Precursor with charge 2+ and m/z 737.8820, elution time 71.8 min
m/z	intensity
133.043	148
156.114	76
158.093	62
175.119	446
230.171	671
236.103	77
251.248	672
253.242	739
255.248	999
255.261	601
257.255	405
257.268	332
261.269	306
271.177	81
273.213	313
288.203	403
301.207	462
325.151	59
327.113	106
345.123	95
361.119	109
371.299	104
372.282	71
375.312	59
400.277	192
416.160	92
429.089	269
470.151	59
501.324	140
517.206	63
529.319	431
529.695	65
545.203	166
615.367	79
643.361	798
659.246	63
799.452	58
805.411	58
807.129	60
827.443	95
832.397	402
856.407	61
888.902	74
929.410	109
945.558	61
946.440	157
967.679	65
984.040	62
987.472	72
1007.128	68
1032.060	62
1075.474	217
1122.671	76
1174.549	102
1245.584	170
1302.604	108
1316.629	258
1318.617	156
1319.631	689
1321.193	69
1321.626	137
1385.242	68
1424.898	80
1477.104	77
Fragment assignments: {"175.119": "y1", "288.203": "y2", "832.397": "y7", "946.440": "y8", "1075.474": "y9", "1174.549": "y10", "301.207": "b1", "400.277": "b2", "529.319": "b3", "643.361": "b4", "827.443": "b6", "987.472": "b7", "158.093": "y1-NH3", "271.177": "y2-NH3", "929.410": "y8-NH3", "273.213": "a1", "372.282": "a2", "501.324": "a3", "615.367": "a4", "799.452": "a6", "327.113": "int(PSC(+57.02)-H2O)", "345.123": "int(PSC(+57.02))", "361.119": "int(C(+57.02)AE)", "416.160": "int(PSC(+57.02)A)", "545.203": "int(PSC(+57.02)AE)", "133.043": "C(cam) immonium", "230.171": "whole tag"}
Proposed sequence: (+229.16)-AVENPSC(+57.02)AEIR (99%)
Molecular formula: C58[13C]4H104N17[15N]O21S
Calculated monoisotopic mass: 1473.7449 Da
Precursor error: +3.1 ppm
Intensity explained: 45%
Backbone bonds with an ion: 8 of 10
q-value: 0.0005
Source protein: Signal recognition particle 19 kDa protein (A0A3Q2EBI7)

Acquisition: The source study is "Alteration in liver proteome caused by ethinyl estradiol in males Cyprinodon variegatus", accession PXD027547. The biological material was derived from Cyprinodon variegatus. Sample conditions: run type: fraction series; material: liver; sex: male; TMT mix: 5 ethinyl estradiol 100 ng/L pools and 5 solvent control (DMSO) pools; time: 7 days exposure. The proteins had been digested by trypsin. The experiment used LTQ Orbitrap Elite as its mass spectrometer.